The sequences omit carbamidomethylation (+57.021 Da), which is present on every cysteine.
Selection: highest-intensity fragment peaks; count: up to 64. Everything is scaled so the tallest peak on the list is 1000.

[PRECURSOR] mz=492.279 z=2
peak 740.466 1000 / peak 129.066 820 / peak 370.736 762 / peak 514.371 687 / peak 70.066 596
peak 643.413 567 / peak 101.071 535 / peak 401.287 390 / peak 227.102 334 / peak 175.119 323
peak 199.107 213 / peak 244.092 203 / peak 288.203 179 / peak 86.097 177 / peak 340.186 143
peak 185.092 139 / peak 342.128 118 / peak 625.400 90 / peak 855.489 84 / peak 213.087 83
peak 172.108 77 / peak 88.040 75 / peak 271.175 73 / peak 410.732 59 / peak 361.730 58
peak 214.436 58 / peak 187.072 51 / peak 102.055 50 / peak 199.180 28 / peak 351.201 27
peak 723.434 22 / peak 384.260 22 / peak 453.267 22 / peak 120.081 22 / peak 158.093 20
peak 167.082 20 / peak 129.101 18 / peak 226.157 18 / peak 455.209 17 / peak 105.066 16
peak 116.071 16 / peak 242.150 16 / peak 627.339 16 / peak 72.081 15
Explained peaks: [(175.119, "y1"), (288.203, "y2"), (401.287, "y3"), (514.371, "y4"), (643.413, "y5"), (740.466, "y6"), (370.736, "y6(2+)"), (855.489, "y7"), (129.066, "b2"), (244.092, "b3"), (158.093, "y1-NH3"), (271.175, "y2-NH3"), (384.260, "y3-NH3"), (625.400, "y5-H2O"), (723.434, "y6-NH3"), (361.730, "y6-H2O(2+)"), (101.071, "a2"), (185.092, "internal DP-CO"), (187.072, "internal AD"), (199.107, "internal PE-CO"), (213.087, "internal DP"), (227.102, "internal PE"), (340.186, "internal PEI"), (342.128, "internal DPE"), (453.267, "internal PEIL"), (70.066, "Imm-P"), (86.097, "Imm-L/I"), (88.040, "Imm-D"), (102.055, "Imm-E")]
Match: GADPEILLR
Reliability: almost certain
Alternative assignments: none found
Modified residues: none
Monoisotopic mass: 982.5447 Da
Bond coverage: 7 of 8
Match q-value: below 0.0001
Neutral mass: 982.543 Da
Order taken from the database: G1-A2

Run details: The biological material was derived from Dreissena polymorpha. Protease used: trypsin. Source instrument: Q Exactive.